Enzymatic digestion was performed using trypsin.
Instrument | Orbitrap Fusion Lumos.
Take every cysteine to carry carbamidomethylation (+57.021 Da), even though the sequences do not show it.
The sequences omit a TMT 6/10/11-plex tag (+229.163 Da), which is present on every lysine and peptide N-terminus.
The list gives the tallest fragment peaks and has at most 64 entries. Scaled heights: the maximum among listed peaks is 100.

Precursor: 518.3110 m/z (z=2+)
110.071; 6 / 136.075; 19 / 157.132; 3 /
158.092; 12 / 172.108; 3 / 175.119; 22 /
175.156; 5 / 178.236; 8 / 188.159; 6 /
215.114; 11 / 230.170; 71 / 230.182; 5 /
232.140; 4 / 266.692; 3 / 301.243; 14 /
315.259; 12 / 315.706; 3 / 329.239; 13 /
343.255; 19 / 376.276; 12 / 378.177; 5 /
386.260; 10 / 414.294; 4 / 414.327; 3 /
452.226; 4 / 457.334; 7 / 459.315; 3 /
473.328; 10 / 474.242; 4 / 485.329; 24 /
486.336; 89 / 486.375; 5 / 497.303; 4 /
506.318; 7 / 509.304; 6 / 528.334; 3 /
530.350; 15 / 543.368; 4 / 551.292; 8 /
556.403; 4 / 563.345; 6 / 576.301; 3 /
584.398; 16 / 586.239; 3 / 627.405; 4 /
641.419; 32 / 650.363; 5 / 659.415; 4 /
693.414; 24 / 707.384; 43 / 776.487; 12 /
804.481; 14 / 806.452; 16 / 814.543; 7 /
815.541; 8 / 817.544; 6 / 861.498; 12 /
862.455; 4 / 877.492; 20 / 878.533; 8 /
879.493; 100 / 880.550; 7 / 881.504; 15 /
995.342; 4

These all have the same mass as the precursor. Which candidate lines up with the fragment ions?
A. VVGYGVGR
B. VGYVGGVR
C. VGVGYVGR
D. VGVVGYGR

Result: D, VGVVGYGR. Ion types: b and y; matched: 8 for A, 6 for B, 10 for C and 13 for D.

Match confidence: firm
Assignments:
- 230.170: tag ion
- 707.384: y7
- 641.419: b5
- 485.329: b3
- 175.119: y1
- 136.075: imm(Y)
- 584.398: b4
- 301.243: a1
- 804.481: b6
- 329.239: b1
- 861.498: b7
- 776.487: a6
- 158.092: y1-NH3
- 215.114: y2-NH3
- 386.260: b2
- 551.292: y5
- 457.334: a3
- 509.304: p-H2O++
- 650.363: y6
- 378.177: y3-NH3
- 556.403: a4
- 232.140: y2
- 452.226: y4